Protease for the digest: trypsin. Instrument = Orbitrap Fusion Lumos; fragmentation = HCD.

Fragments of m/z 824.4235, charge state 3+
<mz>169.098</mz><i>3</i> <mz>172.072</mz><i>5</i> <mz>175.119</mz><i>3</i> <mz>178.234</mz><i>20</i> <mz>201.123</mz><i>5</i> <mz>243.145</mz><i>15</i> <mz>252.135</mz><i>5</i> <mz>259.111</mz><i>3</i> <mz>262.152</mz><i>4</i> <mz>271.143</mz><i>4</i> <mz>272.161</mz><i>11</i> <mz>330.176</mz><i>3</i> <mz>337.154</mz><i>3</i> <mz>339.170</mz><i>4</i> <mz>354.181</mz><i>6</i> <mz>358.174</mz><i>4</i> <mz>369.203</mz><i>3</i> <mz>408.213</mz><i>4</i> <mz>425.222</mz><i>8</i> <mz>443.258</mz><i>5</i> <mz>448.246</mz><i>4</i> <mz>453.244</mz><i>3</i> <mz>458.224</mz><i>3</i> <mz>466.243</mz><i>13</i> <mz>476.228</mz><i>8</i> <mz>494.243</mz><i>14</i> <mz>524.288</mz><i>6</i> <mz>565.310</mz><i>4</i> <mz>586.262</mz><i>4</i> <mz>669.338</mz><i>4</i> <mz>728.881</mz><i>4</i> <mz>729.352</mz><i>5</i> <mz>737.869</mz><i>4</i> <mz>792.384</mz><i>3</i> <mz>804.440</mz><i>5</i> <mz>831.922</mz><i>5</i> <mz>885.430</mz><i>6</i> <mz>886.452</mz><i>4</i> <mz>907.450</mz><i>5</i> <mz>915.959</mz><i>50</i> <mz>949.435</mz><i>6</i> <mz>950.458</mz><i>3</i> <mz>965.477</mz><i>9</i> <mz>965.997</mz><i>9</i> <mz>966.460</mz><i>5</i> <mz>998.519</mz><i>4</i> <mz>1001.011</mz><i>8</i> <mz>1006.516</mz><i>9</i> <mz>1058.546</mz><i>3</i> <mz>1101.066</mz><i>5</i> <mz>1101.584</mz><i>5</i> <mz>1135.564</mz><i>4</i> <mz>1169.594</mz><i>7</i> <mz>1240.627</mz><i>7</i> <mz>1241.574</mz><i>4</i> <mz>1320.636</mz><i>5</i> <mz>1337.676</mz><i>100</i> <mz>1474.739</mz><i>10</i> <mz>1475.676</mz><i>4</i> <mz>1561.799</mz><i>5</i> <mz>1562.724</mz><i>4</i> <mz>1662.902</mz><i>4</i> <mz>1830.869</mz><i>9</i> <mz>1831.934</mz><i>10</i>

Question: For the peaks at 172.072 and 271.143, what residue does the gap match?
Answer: That is a gap of 99.071, so it matches valine (V) (residue mass 99.068).

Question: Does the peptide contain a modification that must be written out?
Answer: No.

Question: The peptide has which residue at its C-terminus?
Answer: Arginine, R.

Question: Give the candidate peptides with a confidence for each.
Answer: GGGVSLAVPATSHPAYTTVTVNESR
ID confidence: almost certain, 99%

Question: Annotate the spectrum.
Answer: 169.098 [internal PA]; 172.072 [b3]; 175.119 [y1]; 201.123 [internal SL]; 243.145 [a4]; 262.152 [y2]; 271.143 [b4]; 272.161 [internal SLA]; 330.176 [a5]; 358.174 [b5]; 453.244 [y8²⁺]; 524.288 [b7-H2O]; 669.338 [y12²⁺]; 729.352 [y13-NH3²⁺]; 737.869 [y13²⁺]; 831.922 [y15²⁺]; 907.450 [y17-NH3²⁺]; 915.959 [y17²⁺]; 965.477 [y18²⁺]; 1001.011 [y19²⁺]; 1006.516 [y9]; 1101.066 [y21²⁺]; 1169.594 [y10]; 1240.627 [y11]; 1320.636 [y12-NH3]; 1337.676 [y12]; 1474.739 [y13]; 1830.869 [y17]

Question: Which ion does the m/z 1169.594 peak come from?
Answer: m/z 1169.594 = y10; the last 10 residues (YTTVTVNESR), charge 1+.

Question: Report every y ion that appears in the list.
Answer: y1, y2, y8, y9, y10, y11, y12, y13, y15, y17, y18, y19 and y21.